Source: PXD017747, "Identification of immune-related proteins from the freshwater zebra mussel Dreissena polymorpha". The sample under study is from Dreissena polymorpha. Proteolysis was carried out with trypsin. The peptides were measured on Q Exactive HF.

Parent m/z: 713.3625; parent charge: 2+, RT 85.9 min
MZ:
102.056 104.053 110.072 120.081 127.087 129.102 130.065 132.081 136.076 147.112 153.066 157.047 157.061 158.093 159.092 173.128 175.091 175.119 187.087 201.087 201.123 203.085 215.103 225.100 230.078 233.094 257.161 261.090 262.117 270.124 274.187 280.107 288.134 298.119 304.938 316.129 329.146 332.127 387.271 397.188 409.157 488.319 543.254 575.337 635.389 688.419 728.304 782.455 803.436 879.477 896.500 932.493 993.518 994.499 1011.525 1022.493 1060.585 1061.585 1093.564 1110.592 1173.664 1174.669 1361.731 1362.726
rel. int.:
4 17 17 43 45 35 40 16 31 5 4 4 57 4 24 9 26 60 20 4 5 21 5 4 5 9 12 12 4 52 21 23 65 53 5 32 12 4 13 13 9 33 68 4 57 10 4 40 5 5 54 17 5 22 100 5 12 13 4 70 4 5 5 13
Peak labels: 175.119 y1+ | 274.187 y2+ | 387.271 y3+ | 488.319 y4+ | 635.389 y5+ | 782.455 y6+ | 896.500 y7+ | 1011.525 y8+ | 1110.592 y9+ | 316.129 b2+ | 158.093 y1-NH3+ | 257.161 y2-NH3+ | 879.477 y7-NH3+ | 993.518 y8-H2O+ | 994.499 y8-NH3+ | 1093.564 y9-NH3+ | 298.119 b2-H2O+ | 397.188 b3-H2O+ | 102.056 a1+ | 288.134 a2+ | 215.103 int VD | 230.078 int DN | 262.117 int NF | 329.146 int VDN | 120.081 immonium F | 159.092 immonium W
Sequence: EWVDNFFTIVR
Posterior probability: 0.99
Runners-up: nothing close
PTMs: none
Error: +1.1 ppm
Bonds covered: 9 of 10
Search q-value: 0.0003
Source protein: Chitin-binding type-2 domain-containing protein (DPMN_086255, A0A9D4BL03)
Residues the ladder does not order: E1-W2